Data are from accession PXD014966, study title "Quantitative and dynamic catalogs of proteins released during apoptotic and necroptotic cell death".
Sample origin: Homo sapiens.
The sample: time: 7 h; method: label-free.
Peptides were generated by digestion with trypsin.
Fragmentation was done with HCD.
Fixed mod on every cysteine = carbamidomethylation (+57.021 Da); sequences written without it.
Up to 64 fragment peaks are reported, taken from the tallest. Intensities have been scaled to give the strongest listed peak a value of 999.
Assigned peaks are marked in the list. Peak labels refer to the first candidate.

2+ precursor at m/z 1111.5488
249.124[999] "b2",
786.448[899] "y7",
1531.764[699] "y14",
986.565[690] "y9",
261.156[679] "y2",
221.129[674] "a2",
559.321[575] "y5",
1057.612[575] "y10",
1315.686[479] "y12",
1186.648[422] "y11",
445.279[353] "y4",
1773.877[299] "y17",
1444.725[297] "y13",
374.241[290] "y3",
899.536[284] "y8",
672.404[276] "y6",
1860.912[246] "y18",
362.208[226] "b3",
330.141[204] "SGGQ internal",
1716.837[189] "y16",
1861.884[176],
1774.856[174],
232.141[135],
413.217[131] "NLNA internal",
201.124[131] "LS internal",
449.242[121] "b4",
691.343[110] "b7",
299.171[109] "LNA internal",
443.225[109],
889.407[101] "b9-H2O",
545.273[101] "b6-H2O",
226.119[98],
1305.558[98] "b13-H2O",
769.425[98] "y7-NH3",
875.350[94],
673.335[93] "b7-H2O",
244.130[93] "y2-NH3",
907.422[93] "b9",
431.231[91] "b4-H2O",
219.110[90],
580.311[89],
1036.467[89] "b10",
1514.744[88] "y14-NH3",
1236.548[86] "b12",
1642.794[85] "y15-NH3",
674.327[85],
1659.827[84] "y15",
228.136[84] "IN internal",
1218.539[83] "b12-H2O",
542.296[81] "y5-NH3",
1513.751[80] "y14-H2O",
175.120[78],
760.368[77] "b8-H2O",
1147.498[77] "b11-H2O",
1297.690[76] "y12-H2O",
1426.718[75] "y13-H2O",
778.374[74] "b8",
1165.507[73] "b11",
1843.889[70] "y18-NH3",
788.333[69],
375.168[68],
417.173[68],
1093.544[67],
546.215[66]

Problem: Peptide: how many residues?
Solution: 21 residues.

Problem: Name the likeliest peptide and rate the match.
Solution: TFLSGGQSEEEASINLNAINK (0.99)

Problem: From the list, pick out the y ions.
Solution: y2, y3, y4, y5, y6, y7, y8, y9, y10, y11, y12, y13, y14, y15, y16, y17 and y18.

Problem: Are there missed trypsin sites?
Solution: None present.